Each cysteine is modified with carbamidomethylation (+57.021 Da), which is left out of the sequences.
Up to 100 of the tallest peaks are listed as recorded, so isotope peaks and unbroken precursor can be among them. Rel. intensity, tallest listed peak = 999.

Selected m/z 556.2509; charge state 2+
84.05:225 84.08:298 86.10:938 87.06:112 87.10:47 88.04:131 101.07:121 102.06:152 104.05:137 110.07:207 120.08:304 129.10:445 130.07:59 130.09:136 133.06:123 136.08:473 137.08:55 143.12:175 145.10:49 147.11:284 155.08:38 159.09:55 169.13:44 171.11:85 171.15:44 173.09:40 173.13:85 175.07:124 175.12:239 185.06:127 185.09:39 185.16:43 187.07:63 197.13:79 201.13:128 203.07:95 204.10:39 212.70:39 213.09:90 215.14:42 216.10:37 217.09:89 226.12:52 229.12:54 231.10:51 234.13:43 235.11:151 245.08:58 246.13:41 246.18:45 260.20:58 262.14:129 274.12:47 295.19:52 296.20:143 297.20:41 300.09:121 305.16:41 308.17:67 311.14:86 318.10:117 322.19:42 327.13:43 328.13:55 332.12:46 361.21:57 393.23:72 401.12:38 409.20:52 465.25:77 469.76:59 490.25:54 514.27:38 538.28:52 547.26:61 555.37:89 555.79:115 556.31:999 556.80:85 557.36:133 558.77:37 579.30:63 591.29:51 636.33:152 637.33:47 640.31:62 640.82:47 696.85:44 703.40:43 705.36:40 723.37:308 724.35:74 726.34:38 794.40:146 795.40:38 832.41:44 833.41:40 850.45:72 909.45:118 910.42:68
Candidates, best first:
#1 DSDASGWAFR | confident
Calculated monoisotopic mass: 1110.4730 Da | Mass error: +12.8 ppm | Explained intensity: 21% | Cleavages seen: 8 of 9 | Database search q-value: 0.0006 | Protein: Zinc finger CCCH domain-containing protein 7B (ZC3H7B, Q9UGR2) | Protein positions: 874-883 | Protein's organism: Homo sapiens | Specificity: one end was not made by the enzyme
Peaks accounted for: 88.04 [a1] | 120.08 [immonium F] | 159.09 [immonium W] | 175.07 [a2] | 175.12 [y1] | 185.06 [b2-18] | 203.07 [b2] | 300.09 [b3-18] | 305.16 [y2-17] | 318.10 [b3] | 322.19 [y2] | 393.23 [y3] | 579.30 [y4] | 636.33 [y5] | 637.33 [y5 isotope] | 705.36 [y6-18] | 723.37 [y6] | 794.40 [y7] | 795.40 [y7 isotope] | 909.45 [y8]

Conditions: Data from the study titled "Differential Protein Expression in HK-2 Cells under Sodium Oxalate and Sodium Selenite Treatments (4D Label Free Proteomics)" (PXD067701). Derived from Homo sapiens. Peptides were generated by digestion with trypsin. Instrument: Q Exactive, HCD.